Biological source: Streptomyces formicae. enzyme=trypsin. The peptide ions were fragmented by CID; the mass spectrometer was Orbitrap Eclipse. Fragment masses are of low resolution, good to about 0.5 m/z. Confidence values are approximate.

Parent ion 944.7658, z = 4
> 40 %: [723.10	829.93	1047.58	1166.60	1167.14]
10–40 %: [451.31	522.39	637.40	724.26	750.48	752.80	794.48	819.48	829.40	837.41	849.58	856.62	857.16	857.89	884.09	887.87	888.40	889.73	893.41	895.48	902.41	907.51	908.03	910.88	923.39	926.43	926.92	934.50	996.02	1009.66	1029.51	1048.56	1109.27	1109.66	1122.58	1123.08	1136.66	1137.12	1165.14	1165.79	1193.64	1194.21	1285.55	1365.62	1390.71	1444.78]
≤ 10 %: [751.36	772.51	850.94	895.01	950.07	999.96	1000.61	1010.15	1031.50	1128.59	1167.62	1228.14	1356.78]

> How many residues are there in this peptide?
It contains 31 residues.

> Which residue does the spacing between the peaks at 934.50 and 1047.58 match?
The peaks are 113.08 apart, matching leucine or isoleucine (L/I) with residue mass 113.08.

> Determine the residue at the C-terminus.
Lysine, written K.

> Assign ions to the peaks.
451.31 (y1 +K(tmtpro)); 522.39 (y2 +A); 637.40 (y3 +D); 750.48 (y4 +L); 849.58 (y5 +V); 1444.78 (y11); 723.10 (y11++); 772.51 (y12++ +V); 996.02 (y16++); 1031.50 (y17++ +A); 1136.66 (y19++ +PI); 1165.14 (y20++ +G); 1193.64 (y21++ +G); 819.48 (b5); 934.50 (b6 +D); 1047.58 (b7 +L); 1390.71 (b10 +PM(ox)V); 893.41 (b15++); 950.07 (b16++ +I); 1166.60 (b20++); 751.36 (y4 iso1); 1048.56 (b7 iso1)

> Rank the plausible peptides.
(tmtpro)-DSQAIDLPM(ox)VGGPIAIGYNVPGVDNLVLDAK(tmtpro)
Probability correct: 98%
Runners-up: none in contention

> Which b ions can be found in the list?
b5, b6, b7, b10, b15, b16 and b20.

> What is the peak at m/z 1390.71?
The m/z 1390.71 peak is b10, meaning the first 10 residues (DSQAIDLPMV), charge 1+.

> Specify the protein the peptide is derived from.
Phosphate-binding protein (KY5_3809, A0A291QBG6), residues 127 to 157.